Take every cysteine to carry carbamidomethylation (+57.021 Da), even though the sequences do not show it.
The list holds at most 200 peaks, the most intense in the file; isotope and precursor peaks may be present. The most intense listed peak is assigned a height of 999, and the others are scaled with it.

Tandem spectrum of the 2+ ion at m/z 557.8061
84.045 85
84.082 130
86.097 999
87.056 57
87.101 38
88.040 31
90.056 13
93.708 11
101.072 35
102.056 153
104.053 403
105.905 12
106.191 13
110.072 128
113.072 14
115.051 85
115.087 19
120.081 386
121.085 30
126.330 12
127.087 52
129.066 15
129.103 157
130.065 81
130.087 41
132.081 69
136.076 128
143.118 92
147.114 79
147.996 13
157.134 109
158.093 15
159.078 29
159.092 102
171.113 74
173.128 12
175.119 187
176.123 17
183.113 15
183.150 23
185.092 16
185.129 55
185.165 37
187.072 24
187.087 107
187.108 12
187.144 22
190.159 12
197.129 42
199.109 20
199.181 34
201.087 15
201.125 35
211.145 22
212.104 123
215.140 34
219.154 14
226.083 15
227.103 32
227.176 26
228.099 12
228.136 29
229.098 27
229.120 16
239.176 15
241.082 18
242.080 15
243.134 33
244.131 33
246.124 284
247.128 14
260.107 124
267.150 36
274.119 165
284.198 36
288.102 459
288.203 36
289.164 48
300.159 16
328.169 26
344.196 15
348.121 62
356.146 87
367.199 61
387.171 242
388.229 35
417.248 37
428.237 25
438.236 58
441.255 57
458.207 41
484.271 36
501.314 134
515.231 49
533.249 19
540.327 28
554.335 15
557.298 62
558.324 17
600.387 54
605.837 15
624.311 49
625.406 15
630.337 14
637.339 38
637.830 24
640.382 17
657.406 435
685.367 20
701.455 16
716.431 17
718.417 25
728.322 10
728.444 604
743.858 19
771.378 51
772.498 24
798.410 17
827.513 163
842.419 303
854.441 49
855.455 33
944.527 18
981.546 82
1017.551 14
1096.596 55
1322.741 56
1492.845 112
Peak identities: immonium L/I at 86.097, y7 at 728.444, b3 at 288.102, y6 at 657.406, immonium M at 104.053, b4 at 387.171, y1 at 175.119, y8 at 827.513, y4 at 501.314, a3 at 260.107, VA-CO internal at 143.118, VA internal at 171.113, immonium N at 87.056, y5 at 600.387, b6 at 515.231, y2 at 289.164, b5 at 458.207, immonium L/I M+1 at 87.101, y3 at 388.229, VAG internal at 228.136, y6-NH3 at 640.382, y1 M+1 at 176.123, a2 at 129.066, y1-NH3 at 158.093
Peptide candidates:
  [+27.9949]-AGMVAGVIVNR	fair
Neutral mass: 1113.598 Da

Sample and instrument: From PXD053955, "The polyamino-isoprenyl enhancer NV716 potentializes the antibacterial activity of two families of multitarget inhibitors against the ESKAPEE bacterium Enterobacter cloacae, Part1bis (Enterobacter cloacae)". Organism of origin: Enterobacter cloacae. Cells treated overnight with probe plus NV716 were bead-lysed, clicked to desthiobiotin-PEG3-azide and enriched on streptavidin. Proteins ran briefly into a NuPAGE gel and were trypsin digested. LC-MS/MS ran on a Q Exactive Plus with HCD, label-free quantification. Sample conditions: strain: ATCC 23355; material: cell lysate; extract: streptavidin enrichment of click-labelled proteins. Digestion: trypsin. Source instrument: Q Exactive Plus. Fragment m/z values are singly charged equivalents where a charge could be assigned, and as recorded otherwise.